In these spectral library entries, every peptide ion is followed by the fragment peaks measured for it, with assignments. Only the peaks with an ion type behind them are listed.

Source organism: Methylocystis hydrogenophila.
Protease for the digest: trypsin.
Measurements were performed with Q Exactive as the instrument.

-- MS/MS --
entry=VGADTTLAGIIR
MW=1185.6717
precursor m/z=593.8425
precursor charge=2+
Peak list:
86.097   686 "imm L/I"
101.071   93 "int. GA-28"
129.066   84 "int. GA"
129.102   250 "a2"
157.097   999 "b2"
175.119   271 "y1"
228.134   251 "b3"
244.093   206 "int. GAD"
288.203   132 "y2"
343.161   316 "b4"
345.141   111 "int. GADT"
458.309   522 "y4"
529.346   857 "y5"
535.306   134 "y11-18(2+)"
642.429   730 "y6"
743.477   855 "y7"
844.525   651 "y8"
959.552   634 "y9"
1030.592   280 "y10"
1087.612   652 "y11"
ID confidence: very strong, 99%

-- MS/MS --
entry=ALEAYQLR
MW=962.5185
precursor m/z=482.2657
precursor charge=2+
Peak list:
86.097   999 "imm L/I"
102.055   64 "imm E"
136.076   301 "imm Y"
157.134   718 "a2"
175.119   228 "y1"
185.128   311 "b2"
288.203   82 "y2"
314.171   52 "b3"
416.262   59 "y3"
579.324   276 "y4"
650.362   290 "y5"
779.404   461 "y6"
ID confidence: very strong, 99%

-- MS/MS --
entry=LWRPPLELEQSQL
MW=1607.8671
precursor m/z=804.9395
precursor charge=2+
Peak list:
216.098   686 "int. QS"
242.150   362 "y2-18"
243.134   523 "y2-17"
330.166   246 "y3-17"
456.272   999 "b3"
503.299   224 "b8(2+)"
567.819   269 "b9(2+)"
675.366   277 "b11(2+)"
763.461   371 "b6"
892.506   802 "b7"
1005.592   567 "b8"
1134.632   951 "b9"
1153.610   261 "y10"
1262.689   613 "b10"
1349.717   401 "b11"
ID confidence: very strong, 99%

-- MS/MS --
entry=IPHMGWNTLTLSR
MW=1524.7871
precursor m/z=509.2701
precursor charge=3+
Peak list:
110.072   83 "imm H"
159.092   60 "imm W"
175.119   127 "y1"
187.144   116 "int. TL-28"
215.139   73 "int. TL"
235.119   113 "int. PH"
245.125   70 "y2-17"
262.151   111 "y2"
375.236   206 "y3"
460.217   73 "b8-18(2+)"
460.712   39 "b8-17(2+)"
476.283   999 "y4"
589.367   249 "y5"
609.259   45 "int. PHMGW"
690.408   140 "y6"
722.348   48 "b6"
723.305   74 "int. PHMGWN"
836.387   91 "b7"
919.420   90 "b8-18"
937.432   87 "b8"
ID confidence: very strong, 99%

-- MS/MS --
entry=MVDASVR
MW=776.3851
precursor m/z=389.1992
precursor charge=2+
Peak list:
72.081   164 "imm V"
104.053   593 "imm M"
175.119   160 "y1"
187.108   21 "int. SV"
203.121   999 "a2"
231.116   133 "b2"
256.093   17 "int. DAS-18"
257.160   22 "y2-17"
274.103   18 "int. DAS"
274.187   20 "y2"
344.193   26 "y3-17"
361.219   37 "y3"
432.256   291 "y4"
529.277   18 "y5-18"
547.283   762 "y5"
646.351   188 "y6"
ID confidence: very strong, 99%

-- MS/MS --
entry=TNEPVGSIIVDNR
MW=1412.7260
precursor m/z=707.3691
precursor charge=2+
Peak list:
169.134   206 "int. PV-28"
175.120   45 "y1"
188.103   52 "a2"
197.129   120 "int. PV"
198.087   33 "b2-18"
199.071   122 "b2-17"
216.098   707 "b2"
244.093   71 "int. NE"
254.150   33 "int. PVG"
289.162   395 "y2"
317.145   34 "a3"
328.114   170 "b3-17"
341.182   37 "int. PVGS"
345.140   297 "b3"
404.189   137 "y3"
425.166   60 "b4-17"
442.192   34 "b4"
503.257   197 "y4"
535.304   348 "y10(2+)"
616.342   292 "y5"
729.424   158 "y6"
816.456   160 "y7"
873.479   681 "y8"
972.548   197 "y9"
1051.588   36 "y10-18"
1069.600   999 "y10"
1180.628   35 "y11-18"
1198.643   120 "y11"
ID confidence: very strong, 99%